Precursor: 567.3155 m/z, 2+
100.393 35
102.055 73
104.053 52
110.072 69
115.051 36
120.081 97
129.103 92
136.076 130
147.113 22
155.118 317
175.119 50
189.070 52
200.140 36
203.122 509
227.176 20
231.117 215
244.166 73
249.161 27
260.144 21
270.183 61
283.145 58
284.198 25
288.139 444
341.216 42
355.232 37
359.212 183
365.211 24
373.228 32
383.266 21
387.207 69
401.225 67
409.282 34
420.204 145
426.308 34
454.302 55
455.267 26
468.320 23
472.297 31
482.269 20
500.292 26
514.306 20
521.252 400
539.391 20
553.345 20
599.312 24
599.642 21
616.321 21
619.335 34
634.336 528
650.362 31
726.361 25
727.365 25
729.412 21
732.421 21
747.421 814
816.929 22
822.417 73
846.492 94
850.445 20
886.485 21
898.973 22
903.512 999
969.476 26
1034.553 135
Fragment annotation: y1 (175.12), y4 (420.20), y5 (521.25), y6 (634.34), y7 (747.42), y8 (846.49), y9 (903.51), y10 (1034.55), b2 (231.12), b3 (288.14), b4 (387.21), b5 (500.29), y6-H2O (616.32), y7-H2O (729.41), y7-H2O++ (365.21), y9-NH3 (886.49), a2 (203.12), a3 (260.14), a4 (359.21), a5 (472.30), internal-MG (189.07), internal-LL (227.18), internal-GVL (270.18), internal-GVLL (383.27), internal-MGVL (401.23), imm. M (104.05)
Sequence: VMGVLLTGMGR (near certain)
Mods: none | Molecular formula: C48H88N14O13S2 | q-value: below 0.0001 | Protein match: Protein-glutamate methylesterase/protein-glutamine glutaminase (cheB, A0A1M6K171) | Order not fixed by the main ion series: G8-G10

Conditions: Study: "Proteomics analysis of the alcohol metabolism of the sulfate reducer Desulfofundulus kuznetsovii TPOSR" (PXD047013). The material is from Desulfofundulus sp. TPOSR. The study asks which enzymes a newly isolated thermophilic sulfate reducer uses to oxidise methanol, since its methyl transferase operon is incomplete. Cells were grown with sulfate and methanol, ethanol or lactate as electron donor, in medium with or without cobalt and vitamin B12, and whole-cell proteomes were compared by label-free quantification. Experimental condition: strain: TPOSR (DSM 110707); genome: GCF_011393055.1; material: cells; treatment: lactate (20 mM) as electron donor; time: mid-exponential phase. Digested with trypsin. Acquisition details: instrument Orbitrap Exploris 480, fragmentation HCD.